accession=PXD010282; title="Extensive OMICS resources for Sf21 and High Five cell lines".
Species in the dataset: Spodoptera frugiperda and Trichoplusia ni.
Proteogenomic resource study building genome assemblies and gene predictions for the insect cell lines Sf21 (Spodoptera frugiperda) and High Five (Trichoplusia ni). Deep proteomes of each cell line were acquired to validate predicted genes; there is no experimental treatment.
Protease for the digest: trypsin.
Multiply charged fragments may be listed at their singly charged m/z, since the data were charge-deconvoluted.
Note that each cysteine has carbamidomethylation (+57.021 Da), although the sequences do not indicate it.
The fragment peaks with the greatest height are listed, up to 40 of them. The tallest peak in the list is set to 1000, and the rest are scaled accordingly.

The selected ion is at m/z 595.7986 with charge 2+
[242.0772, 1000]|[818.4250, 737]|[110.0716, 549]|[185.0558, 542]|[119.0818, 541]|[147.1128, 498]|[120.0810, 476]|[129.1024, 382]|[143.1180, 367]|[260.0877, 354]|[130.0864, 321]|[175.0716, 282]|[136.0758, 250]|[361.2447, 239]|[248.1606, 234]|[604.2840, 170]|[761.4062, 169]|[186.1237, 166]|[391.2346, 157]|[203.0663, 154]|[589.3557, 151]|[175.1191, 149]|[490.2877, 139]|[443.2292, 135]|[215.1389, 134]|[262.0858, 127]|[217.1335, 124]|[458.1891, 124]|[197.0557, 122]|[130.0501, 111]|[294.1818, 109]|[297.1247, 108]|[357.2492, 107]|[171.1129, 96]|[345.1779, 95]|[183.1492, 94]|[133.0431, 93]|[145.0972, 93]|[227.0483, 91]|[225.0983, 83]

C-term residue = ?
Lysine, written K.

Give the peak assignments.
147.1128,y1 +K
248.1606,y2 +T
361.2447,y3 +L
490.2877,y4 +E
589.3557,y5 +V
761.4062,y7 +GD
818.4250,y8 +G
203.0663,b2 +DS
260.0877,b3 +G
129.1024,y1-H2O
130.0864,y1-NH3
185.0558,b2-H2O
242.0772,b3-H2O
175.0716,a2
143.1180,internal GL-CO
171.1129,internal GL
215.1389,internal LT

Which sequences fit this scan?
  DSGLGGDVELTK (99%)

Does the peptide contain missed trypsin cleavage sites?
No.